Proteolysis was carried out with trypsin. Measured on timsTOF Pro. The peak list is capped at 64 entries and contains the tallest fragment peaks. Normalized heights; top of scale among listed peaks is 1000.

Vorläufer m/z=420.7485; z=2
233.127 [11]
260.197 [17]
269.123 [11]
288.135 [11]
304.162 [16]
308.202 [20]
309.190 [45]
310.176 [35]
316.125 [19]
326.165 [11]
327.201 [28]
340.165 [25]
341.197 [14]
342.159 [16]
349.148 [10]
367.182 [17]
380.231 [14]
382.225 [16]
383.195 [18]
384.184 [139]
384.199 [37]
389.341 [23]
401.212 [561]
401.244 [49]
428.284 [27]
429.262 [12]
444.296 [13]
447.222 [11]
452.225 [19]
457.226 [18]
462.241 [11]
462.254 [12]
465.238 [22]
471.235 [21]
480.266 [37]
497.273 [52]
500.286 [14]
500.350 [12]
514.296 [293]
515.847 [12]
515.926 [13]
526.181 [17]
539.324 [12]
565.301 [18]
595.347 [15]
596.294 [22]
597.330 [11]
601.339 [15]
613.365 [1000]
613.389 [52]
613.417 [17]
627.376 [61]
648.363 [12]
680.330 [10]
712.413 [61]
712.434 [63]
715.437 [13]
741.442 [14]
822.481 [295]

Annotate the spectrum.
y2 304.162; b3-H2O 309.190; b3-NH3 310.176; b3 327.201; y3-NH3 384.184; y3 401.212; y4-NH3 497.273; y4 514.296; y5 613.365; b6-H2O 648.363; y6 712.434

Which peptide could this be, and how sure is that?
QVVIPER
Confidence: 0.99

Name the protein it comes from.
PiuB-related membrane protein (CCNA_03616, A0A0H3CDU1), residues 88 to 94.

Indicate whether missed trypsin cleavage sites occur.
Missed cleavages: none.

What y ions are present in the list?
y2, y3, y4, y5 and y6.